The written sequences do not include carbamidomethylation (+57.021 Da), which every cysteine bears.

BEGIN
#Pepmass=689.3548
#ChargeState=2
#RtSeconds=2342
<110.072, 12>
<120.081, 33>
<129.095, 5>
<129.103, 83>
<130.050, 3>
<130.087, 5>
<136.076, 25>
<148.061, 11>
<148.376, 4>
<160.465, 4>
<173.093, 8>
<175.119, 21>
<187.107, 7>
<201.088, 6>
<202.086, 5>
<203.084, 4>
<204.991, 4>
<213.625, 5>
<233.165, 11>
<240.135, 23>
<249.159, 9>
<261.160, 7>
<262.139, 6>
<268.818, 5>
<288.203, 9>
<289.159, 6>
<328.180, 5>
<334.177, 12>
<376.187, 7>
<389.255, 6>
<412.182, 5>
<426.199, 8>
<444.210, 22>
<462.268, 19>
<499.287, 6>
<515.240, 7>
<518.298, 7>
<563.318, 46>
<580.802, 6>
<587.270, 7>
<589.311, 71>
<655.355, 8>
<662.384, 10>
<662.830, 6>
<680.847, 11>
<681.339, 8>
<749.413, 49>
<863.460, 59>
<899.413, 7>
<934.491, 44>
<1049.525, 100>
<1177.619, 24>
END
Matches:
1. AEKDANSVTSSLR 99%
Explained intensity: 59%
Ion assignments: a2 = 173.093, y1 = 175.119, internal SV = 187.107, b2 = 201.088, y2 = 288.203, b4-H2O = 426.199, b4 = 444.210, y4 = 462.268, y5 = 563.318, y11-NH3 2+ = 580.802, y11 2+ = 589.311, y6 = 662.384, y7 = 749.413, y8 = 863.460, b9-NH3 = 899.413, y9 = 934.491, y10 = 1049.525, y11 = 1177.619

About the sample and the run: organism=Homo sapiens. Fragmentation by HCD.